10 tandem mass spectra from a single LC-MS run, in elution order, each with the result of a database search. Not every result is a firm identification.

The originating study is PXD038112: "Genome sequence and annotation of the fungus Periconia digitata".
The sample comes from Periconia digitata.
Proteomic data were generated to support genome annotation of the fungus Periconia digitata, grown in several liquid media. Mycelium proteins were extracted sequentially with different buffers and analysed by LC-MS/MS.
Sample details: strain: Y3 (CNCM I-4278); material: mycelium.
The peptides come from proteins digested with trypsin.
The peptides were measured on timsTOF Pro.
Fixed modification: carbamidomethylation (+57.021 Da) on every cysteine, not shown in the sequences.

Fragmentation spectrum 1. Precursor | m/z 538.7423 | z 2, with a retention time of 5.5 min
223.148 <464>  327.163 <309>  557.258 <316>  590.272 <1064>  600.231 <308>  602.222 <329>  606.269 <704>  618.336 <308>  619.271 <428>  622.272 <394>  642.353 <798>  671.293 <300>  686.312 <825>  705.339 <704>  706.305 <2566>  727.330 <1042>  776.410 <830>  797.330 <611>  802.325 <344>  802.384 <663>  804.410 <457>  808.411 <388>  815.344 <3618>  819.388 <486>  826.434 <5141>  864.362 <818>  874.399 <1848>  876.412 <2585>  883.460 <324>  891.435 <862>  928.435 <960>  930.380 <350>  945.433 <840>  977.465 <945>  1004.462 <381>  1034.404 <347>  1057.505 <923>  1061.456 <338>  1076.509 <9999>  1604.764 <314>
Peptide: MAFHDEAQK
Assignment confidence: 0.90
From protein: V-type proton ATPase catalytic subunit A (PDIGIT_LOCUS2931, A0A9W4XRC1); Position in protein: 632-640; Protein's organism: Periconia digitata
Peak assignments: 874.399: y7, 590.272: y5, 727.330: y6, 945.433: y8, 930.380: b8

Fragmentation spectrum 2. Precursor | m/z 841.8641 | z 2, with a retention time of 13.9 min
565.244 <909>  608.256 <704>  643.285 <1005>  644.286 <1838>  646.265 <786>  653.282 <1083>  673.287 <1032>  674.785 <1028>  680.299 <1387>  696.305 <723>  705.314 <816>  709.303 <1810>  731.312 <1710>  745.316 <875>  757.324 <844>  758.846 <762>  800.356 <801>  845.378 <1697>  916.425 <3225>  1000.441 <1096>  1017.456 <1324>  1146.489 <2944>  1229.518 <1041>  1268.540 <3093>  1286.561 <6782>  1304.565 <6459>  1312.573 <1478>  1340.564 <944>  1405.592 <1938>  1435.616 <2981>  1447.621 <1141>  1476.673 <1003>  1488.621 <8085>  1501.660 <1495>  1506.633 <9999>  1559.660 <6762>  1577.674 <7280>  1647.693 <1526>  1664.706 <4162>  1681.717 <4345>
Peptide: YAHETATAATETGMAAS
Assignment confidence: 0.99
From protein: Uncharacterized protein (PDIGIT_LOCUS14057, A0A9W4UTV7); Position in protein: 313-329; Protein's organism: Periconia digitata
Peak assignments: 1506.633: b15, 1488.621: b15-H2O, 1577.674: b16, 1286.561: b13-H2O, 1559.660: b16-H2O, 1304.565: b13, 916.425: b9, 1435.616: b14, 1146.489: b11, 709.303: b14-H2O++, 845.378: b8, 1501.660: y16-H2O, 1017.456: b10, 1229.518: b12-H2O, 673.287: b6

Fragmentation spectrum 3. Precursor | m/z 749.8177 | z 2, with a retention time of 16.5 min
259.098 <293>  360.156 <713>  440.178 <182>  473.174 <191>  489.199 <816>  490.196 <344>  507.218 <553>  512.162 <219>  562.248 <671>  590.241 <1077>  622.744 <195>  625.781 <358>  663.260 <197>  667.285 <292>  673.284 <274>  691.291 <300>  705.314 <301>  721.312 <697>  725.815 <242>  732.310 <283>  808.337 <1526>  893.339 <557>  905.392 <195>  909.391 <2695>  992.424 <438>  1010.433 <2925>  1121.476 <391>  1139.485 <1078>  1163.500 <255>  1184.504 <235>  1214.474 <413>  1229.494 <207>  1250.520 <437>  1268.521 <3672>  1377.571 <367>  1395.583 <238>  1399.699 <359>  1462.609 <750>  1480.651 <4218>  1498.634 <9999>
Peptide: MVEETTSDVYTHS
Assignment confidence: 0.99
From protein: Dynamin-type G domain-containing protein (PDIGIT_LOCUS5686, A0A9W4XIA1); Position in protein: 598-610; Protein's organism: Periconia digitata
Peak assignments: 1498.634: precursor, 1268.521: y11, 1010.433: y9, 909.391: y8, 808.337: y7, 1139.485: y10, 590.241: b5, 489.199: b4, 360.156: b3, 721.312: y6, 562.248: a5, 893.339: b8, 507.218: y4, 992.424: b9, 1250.520: y11-H2O, 1121.476: y10-H2O, 691.291: b6, 673.284: b6-H2O

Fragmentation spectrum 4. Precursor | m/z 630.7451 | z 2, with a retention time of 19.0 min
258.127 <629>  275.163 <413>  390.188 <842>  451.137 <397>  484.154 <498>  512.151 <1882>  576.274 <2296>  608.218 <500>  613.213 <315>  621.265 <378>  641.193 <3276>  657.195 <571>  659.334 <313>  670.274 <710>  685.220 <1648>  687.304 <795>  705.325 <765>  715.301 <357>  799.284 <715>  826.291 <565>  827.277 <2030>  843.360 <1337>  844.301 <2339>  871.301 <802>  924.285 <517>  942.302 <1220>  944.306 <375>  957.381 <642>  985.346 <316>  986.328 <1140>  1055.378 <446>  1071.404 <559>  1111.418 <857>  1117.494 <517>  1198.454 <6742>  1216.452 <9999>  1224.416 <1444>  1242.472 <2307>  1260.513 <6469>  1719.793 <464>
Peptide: STDIDEWDQK with an aluminium ion in place of three protons (+23.958 Da); the site is not settled
Assignment confidence: 0.90
From protein: E3 ubiquitin ligase complex SCF subunit (PDIGIT_LOCUS6329, A0A9W4XQ39); Position in protein: 84-93; Protein's organism: Periconia digitata
Peak assignments: 844.301: y6, 576.274: y4, 827.277: y6-NH3, 685.220: b6, 986.328: b8, 871.301: b7, 687.304: y5-H2O, 957.381: y7, 826.291: y6-H2O, 1055.378: y8-NH3

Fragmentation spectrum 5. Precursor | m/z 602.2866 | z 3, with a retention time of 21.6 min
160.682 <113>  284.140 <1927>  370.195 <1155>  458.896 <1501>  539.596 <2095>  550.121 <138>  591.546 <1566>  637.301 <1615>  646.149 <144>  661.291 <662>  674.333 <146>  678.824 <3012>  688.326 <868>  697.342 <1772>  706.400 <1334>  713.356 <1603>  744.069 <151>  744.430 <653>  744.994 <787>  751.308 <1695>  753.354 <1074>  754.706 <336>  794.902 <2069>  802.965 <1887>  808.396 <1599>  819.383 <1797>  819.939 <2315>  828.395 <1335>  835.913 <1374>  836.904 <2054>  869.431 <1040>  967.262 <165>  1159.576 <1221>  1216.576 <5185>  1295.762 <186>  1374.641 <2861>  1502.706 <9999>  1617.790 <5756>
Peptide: GEICHLHIGQAGTQLGN
Assignment confidence: 0.60
Other possibilities: none of these - 0.40
Peak assignments: 1502.706: b14, 1216.576: b11, 678.824: b13-H2O++, 1374.641: b13, 836.904: b16++, 637.301: b12++, 808.396: b15++, 828.395: b16-NH3++, 753.354: y14++

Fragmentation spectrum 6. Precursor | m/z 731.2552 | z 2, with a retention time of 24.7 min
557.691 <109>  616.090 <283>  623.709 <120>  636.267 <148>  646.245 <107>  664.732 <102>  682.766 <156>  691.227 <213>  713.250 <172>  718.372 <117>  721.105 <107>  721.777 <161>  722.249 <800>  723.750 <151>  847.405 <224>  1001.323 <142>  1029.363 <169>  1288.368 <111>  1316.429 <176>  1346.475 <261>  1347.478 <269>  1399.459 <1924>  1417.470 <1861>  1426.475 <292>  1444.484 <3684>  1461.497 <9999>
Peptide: DGMEEELTEEAR with an iron(III) ion in place of three protons (+52.911 Da) (unlocalised)
Assignment confidence: 0.40
Other possibilities: none of these - 0.60
Peak assignments: 1461.497: precursor, 722.249: precursor-H2O++, 1347.478: y11 isotope, 1346.475: y11, 847.405: y7, 1029.363: y8, 718.372: y6, 664.732: y11-H2O++

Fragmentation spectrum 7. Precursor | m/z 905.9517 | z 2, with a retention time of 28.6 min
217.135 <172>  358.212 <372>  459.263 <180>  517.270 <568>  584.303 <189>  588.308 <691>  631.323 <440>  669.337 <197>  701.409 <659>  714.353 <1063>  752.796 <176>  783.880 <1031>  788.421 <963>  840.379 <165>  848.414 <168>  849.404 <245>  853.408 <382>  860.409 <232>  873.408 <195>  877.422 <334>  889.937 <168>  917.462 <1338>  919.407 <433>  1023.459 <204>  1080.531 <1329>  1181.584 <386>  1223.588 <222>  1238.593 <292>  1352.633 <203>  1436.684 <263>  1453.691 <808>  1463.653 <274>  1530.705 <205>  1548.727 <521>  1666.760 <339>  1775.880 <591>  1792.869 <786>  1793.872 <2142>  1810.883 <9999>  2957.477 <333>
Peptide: LMLTNGTYESLANANAK
Assignment confidence: 0.99
From protein: Band 7 domain-containing protein (PDIGIT_LOCUS8329, A0A9W4UFZ6); Position in protein: 409-425; Protein's organism: Periconia digitata
Peak assignments: 1810.883: precursor, 917.462: y9, 1080.531: y10, 714.353: b7-NH3, 783.880: y15++, 788.421: y8, 1453.691: y14, 588.308: y6, 517.270: y5, 1548.727: y15-H2O, 1181.584: y11, 358.212: b3, 877.422: b8-NH3, 1238.593: y12, 849.404: y16++, 1223.588: b11, 1023.459: b9, 1352.633: y13, 459.263: b4, 217.135: a2

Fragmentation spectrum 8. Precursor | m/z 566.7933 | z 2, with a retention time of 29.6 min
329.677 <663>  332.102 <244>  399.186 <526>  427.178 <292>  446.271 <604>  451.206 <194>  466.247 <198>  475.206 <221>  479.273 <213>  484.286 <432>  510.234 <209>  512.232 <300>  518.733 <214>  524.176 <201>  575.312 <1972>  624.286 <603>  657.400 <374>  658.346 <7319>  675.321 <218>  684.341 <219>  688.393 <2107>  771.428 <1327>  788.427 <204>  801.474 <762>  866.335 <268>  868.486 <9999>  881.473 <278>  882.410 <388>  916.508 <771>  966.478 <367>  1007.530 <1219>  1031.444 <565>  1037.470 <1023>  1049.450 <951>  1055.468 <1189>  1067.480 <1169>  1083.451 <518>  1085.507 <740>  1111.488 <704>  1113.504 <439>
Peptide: ESDLLATIDR
Assignment confidence: 0.85
Other possibilities: none of these - 0.15
From protein: ATP synthase subunit alpha (PDIGIT_LOCUS2153, A0A9W4U388); Position in protein: 520-529; Protein's organism: Periconia digitata
Peak assignments: 688.393: y6, 575.312: y5, 916.508: y8, 801.474: y7, 427.178: b4-H2O

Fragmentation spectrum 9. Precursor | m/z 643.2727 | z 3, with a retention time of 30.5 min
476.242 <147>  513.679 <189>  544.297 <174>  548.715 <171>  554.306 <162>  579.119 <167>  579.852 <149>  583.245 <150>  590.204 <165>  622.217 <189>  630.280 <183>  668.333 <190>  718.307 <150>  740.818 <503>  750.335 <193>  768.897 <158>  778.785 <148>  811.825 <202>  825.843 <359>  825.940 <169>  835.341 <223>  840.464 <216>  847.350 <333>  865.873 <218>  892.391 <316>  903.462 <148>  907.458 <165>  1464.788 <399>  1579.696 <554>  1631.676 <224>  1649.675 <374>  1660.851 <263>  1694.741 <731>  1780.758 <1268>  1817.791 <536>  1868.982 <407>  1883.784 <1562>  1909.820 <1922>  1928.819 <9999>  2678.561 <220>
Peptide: FSDVTEGVHDTAENLLK with an iron(III) ion in place of three protons (+52.911 Da) (unlocalised)
Assignment confidence: 0.35
Other possibilities: none of these - 0.65
Peak assignments: 1780.758: y16, 847.350: y15++, 903.462: y8

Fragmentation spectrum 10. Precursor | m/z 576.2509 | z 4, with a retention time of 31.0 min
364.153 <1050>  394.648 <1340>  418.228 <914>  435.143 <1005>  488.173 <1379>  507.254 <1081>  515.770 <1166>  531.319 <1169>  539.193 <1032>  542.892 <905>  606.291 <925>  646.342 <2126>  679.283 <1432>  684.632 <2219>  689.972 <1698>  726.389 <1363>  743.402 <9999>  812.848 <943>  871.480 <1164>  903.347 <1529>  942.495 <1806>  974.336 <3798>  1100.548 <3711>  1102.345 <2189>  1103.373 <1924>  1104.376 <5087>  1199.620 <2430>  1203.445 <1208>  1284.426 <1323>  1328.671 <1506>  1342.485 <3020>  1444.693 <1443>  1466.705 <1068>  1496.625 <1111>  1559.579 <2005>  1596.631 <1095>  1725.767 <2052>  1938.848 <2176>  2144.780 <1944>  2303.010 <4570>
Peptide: SFEELTVDEVASAQPDIDKR with an iron(III) ion in place of three protons (+52.911 Da); the site is not settled
Assignment confidence: 0.90
From protein: ATP synthase subunit d, mitochondrial (PDIGIT_LOCUS1398, A0A9W4XE41); Position in protein: 130-149; Protein's organism: Periconia digitata
Peak assignments: 743.402: y6, 974.336: b8, 1100.548: y10, 1342.485: b12-H2O, 1199.620: y11, 1938.848: y17, 646.342: y5, 1559.579: b14, 1103.373: b9, 942.495: y8, 689.972: y18+++, 1328.671: y12, 726.389: y6-NH3, 531.319: y4, 871.480: y7, 1496.625: y13, 364.153: b3